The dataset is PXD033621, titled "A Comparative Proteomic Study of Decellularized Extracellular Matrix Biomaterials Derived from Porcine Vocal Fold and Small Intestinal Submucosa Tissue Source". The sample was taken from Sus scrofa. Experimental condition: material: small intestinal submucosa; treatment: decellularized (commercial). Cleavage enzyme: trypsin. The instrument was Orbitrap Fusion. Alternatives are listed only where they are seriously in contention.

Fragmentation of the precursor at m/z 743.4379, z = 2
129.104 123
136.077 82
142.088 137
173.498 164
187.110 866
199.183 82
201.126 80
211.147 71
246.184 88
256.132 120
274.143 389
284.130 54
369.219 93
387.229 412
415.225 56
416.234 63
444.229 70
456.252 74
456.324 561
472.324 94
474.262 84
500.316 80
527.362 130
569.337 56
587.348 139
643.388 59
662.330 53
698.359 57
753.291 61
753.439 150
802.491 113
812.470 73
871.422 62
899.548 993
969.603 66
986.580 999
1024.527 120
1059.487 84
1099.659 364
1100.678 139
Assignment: ISK[Carboxymethyl]ISPGAFAPLVK [likely]
Ion assignments: 986.580 y10, 899.548 y9, 456.324 y4, 387.229 b3, 274.143 internal SK[Carboxymethyl], 1099.659 y11, 587.348 b5, 527.362 y5, 129.104 y1-H2O, 256.132 internal SK[Carboxymethyl]-H2O, 802.491 y8, 369.219 b3-H2O, 246.184 y2, 474.262 internal SK[Carboxymethyl]IS, 201.126 b2, 500.316 b4, 211.147 internal PL, 444.229 internal PGAFA, 643.388 y12^2, 569.337 b5-H2O